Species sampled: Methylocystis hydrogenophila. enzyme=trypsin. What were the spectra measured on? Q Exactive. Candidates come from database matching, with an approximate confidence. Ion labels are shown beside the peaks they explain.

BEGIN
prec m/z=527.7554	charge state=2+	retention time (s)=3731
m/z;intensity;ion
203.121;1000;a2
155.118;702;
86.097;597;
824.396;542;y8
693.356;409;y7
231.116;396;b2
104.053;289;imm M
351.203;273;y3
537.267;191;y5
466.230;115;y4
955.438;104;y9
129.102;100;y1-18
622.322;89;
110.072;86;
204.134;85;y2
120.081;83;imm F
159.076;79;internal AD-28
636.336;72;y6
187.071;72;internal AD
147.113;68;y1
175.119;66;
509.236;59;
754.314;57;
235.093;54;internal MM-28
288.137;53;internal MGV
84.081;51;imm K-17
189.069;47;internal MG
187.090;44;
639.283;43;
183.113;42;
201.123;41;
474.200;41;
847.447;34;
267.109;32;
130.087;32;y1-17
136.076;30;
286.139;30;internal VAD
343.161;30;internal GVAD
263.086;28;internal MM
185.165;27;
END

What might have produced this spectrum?
* VMMGVADFGK | 99%